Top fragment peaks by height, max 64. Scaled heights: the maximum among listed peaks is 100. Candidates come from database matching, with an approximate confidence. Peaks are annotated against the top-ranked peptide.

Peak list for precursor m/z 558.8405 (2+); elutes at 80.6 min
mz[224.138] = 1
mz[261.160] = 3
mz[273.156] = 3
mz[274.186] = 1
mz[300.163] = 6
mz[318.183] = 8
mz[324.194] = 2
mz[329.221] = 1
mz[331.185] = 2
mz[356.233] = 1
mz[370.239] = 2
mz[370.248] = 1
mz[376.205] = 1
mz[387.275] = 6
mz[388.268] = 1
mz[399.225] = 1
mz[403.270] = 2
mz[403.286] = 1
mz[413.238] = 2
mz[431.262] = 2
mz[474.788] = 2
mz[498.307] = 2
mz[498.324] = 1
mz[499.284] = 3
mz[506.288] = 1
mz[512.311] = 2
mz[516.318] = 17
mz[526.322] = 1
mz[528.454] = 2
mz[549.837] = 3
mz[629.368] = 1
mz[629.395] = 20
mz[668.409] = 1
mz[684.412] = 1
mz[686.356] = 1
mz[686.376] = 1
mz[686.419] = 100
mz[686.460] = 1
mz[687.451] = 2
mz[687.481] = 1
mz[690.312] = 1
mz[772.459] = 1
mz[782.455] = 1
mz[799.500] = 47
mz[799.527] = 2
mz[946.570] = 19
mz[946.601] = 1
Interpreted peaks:
y2 +VR	274.186
y3 +L	387.275
y4 +E	516.318
y5 +I	629.395
y6 +G	686.419
y7 +L	799.500
y8 +F	946.570
b3 +GLF	318.183
b4 +L	431.262
y3-NH3	370.248
y4-H2O	498.307
y4-NH3	499.284
y6-H2O	668.409
a4	403.270
precursor-H2O^2+	549.837
int LF	261.160
int LGIE	413.238
Possible peptides:
1. GLFLGIELVR (high)
Modified residues: none; Formula: C53H89N13O13; Monoisotopic mass: 1115.6703 Da; Error: -3.4 ppm; Intensity explained: 83%; Bond coverage: 7 of 9

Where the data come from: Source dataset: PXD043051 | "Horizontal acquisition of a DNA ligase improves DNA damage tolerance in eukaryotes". Sample origin: Adineta vaga. Recorded for this sample: material: whole animal soluble protein extract. enzyme=trypsin. Spectra from timsTOF Pro.